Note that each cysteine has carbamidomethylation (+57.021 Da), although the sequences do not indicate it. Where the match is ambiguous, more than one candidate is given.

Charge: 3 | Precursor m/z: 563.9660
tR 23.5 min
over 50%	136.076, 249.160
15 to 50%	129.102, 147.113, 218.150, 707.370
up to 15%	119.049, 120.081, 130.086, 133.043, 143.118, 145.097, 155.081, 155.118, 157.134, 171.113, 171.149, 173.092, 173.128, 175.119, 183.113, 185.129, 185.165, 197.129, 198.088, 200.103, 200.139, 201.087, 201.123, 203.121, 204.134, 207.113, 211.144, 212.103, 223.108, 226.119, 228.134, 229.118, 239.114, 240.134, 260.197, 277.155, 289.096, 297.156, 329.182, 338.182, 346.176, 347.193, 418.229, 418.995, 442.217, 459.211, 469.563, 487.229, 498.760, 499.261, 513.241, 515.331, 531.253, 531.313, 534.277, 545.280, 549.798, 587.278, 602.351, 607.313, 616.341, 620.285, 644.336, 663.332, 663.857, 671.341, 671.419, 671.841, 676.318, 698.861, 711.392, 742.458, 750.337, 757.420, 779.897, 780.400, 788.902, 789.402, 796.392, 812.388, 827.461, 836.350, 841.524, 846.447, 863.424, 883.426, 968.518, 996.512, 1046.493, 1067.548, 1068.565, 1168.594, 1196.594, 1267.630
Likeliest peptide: LYSIDRDPQAIAEAK
Estimated confidence: 99%
Elemental formula: C74H120N20O25
Precursor mass error: +1.7 ppm
Share of listed intensity explained: 63%
From protein: Ribosomal RNA small subunit methyltransferase H (rsmH, B6ELI3)
Residues the ladder does not order: R6-D7, P8-Q9
Fragment annotation:
129.102	y1-H2O
130.086	y1-NH3
136.076	imm. Y
147.113	y1
157.134	internal AI-CO
173.092	internal AE-CO
185.129	internal AI
200.103	internal QA
200.139	y2-H2O
201.087	internal AE
201.123	y2-NH3
218.150	y2
226.119	internal PQ
229.118	internal ID
249.160	a2
277.155	b2
297.156	internal PQA
329.182	y3-H2O
346.176	b3-H2O
347.193	y3
418.229	y4
531.313	y5
549.798	y10^2
602.351	y6
607.313	y11^2
663.857	y12^2
698.861	y13-NH3^2
707.370	y13^2
779.897	y14-H2O^2
780.400	y14-H2O^2 isotope
788.902	y14^2
789.402	y14^2 isotope
827.461	y8
863.424	b7
1196.594	y11-NH3

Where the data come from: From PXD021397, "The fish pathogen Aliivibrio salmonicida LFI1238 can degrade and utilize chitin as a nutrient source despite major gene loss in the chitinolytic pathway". The biological material was derived from Aliivibrio salmonicida LFI1238. Sample conditions: strain: LFI1238; medium: minimal medium with 1% beta-chitin as sole carbon source; time: mid-exponential phase. The peptides come from proteins digested with trypsin. The fragmentation method was HCD, and the measurements were made on Q Exactive.